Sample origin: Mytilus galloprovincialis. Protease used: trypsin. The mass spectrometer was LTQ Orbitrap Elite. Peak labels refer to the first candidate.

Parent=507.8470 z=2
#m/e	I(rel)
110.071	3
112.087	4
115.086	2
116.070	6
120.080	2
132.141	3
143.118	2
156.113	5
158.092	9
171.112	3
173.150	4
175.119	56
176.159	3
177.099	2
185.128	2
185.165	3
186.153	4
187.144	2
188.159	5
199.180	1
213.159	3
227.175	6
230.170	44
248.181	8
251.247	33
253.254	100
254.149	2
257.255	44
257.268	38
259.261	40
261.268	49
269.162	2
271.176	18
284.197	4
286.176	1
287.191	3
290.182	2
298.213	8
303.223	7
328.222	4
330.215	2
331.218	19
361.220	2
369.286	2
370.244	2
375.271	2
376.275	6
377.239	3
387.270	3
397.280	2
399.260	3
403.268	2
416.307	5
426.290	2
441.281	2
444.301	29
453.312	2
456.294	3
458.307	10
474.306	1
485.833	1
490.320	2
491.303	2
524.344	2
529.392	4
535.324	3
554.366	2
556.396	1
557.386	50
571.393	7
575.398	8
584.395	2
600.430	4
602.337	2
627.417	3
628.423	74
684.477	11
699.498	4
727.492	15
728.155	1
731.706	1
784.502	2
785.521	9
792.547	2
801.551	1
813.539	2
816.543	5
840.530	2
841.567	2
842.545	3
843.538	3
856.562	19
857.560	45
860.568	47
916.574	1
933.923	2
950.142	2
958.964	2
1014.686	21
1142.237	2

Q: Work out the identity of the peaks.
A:
y1 +R	175.119
y3 +VL	387.270
y4 +A	458.307
y5 +L	571.393
y6 +L	684.477
b1 +(+229.16)-T	331.218
b2 +L	444.301
b3 +L	557.386
b4 +A	628.423
b5 +V	727.492
y1-NH3	158.092
y2-NH3	271.176
y3-NH3	370.244
y4-NH3	441.281
y5-NH3	554.366
b2-H2O	426.290
a1	303.223
a2	416.307
a3	529.392
a4	600.430
a5	699.498
p	1014.686
internal LAV	284.197
internal LLA	298.213
internal LLAV	397.280
Imm-R-NH3	112.087
tag ion	230.170

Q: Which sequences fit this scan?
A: (+229.16)-TLLAVLR
Conf.: 0.98

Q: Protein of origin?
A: DNA replication licensing factor MCM7 (MCM7, A0A8B6GN57), residues 607 to 613.

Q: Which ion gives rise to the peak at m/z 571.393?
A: m/z 571.393 is assigned as y5, that is, the last 5 residues (LAVLR), charge 1+.